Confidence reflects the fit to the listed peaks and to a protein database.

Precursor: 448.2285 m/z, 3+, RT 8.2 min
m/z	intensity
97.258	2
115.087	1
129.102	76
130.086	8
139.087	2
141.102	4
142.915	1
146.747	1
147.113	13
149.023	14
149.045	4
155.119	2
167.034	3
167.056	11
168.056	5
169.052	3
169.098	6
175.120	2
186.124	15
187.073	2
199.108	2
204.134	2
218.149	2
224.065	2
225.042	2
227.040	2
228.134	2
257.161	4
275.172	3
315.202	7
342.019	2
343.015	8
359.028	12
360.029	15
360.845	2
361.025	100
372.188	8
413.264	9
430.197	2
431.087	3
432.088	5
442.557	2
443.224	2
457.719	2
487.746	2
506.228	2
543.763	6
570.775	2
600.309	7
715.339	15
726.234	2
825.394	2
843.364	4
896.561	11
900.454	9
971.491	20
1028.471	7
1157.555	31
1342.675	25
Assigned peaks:
* 129.102 = y1-H2O
* 130.086 = y1-NH3
* 147.113 = y1
* 169.098 = b2-NH3
* 186.124 = b2
* 218.149 = y2
* 257.161 = b3
* 315.202 = y3
* 372.188 = b4
* 442.557 = precursor-NH3 3+
* 443.224 = b5
* 457.719 = b10 2+
* 506.228 = b11-NH3 2+
* 543.763 = y11 2+
* 570.775 = y12-NH3 2+
* 600.309 = y6
* 715.339 = y7
* 900.454 = y9
* 971.491 = y10
* 1028.471 = b11
* 1157.555 = y12
* 1342.675 = precursor
Best hit: GKADAGKDGNNPAK (confidence 0.99)
Error: -0.0 ppm; Backbone bonds with an ion: 10 of 13; Neutral mass: 1341.664 Da; Order not shown by the fragments: G1-K2, G6-K7, G9-N10

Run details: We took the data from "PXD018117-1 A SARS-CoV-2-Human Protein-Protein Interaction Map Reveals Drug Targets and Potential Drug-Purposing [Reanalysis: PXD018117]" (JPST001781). Cleavage enzyme: trypsin. The mass spectrometer was Q Exactive Plus.